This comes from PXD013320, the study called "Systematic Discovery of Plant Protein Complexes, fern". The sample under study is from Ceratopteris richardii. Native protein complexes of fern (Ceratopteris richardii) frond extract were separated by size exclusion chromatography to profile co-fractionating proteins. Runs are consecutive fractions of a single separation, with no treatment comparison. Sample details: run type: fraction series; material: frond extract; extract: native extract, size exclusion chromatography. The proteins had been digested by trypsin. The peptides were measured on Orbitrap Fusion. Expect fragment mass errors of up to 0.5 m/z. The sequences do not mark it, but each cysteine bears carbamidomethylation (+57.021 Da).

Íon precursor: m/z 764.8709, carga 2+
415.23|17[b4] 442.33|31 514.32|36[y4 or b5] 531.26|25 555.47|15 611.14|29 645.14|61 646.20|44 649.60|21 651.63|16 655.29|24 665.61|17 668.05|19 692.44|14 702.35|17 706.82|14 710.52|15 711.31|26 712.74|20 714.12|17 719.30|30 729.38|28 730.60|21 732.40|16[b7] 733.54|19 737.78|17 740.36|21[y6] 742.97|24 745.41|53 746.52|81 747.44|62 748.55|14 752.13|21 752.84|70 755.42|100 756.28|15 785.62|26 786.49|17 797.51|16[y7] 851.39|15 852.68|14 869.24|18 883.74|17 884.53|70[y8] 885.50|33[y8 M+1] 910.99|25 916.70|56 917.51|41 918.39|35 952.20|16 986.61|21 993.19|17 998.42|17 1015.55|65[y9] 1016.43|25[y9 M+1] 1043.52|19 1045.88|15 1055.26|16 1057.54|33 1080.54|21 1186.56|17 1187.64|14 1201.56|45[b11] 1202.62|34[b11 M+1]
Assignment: DVEAVMSGEPWPLV - near certain, 99%
PTMs: none
Elemental formula: C69H105N15O22S
Calculated monoisotopic mass: 1527.7279 Da
Matched intensity: 21%
Cleavages seen: 6 of 13
Protein match: Xaa-Pro dipeptidase (KP509_33G031100, A0A8T2QQ57)
Position in protein: 469-482
Neutral mass: 1527.727 Da